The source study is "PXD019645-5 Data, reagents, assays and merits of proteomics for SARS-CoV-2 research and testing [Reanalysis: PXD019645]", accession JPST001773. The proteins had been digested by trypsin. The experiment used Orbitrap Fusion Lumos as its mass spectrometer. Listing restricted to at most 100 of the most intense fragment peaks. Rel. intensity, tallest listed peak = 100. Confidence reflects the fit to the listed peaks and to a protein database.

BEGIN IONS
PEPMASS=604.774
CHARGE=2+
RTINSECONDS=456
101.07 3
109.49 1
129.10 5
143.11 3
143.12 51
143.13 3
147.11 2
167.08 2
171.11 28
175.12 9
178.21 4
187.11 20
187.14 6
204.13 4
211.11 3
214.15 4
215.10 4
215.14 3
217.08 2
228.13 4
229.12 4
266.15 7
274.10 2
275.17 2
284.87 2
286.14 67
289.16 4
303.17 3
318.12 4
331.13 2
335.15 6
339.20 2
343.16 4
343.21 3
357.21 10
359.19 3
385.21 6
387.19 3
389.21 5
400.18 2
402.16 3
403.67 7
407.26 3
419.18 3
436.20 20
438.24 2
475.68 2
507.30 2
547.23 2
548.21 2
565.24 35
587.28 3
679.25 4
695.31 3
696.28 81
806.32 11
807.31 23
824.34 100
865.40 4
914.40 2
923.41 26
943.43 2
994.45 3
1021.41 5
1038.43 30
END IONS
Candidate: GLDVQMETC(cam)R, 99%
Elemental formula: C47H81N15O18S2
Cleavages seen: 8 of 9
Order taken from the database: G1-L2
Annotated peaks: imm(Q) 101.07, a2 143.12, b2 171.11, y1 175.12, internal-DV-CO 187.11, internal-DV 215.10, internal-VQ 228.13, internal-LD 229.12, b3 286.14, y2-NH3 318.12, y2 335.15, internal-DVQ 343.16, a4 357.21, b4 385.21, y6-H2O++ 403.67, y3 436.20, y4-H2O 547.23, y4-NH3 548.21, y4 565.24, y5-NH3 679.25, y5 696.28, y6-H2O 806.32, y6-NH3 807.31, y6 824.34, y7 923.41, y8-NH3 1021.41, y8 1038.43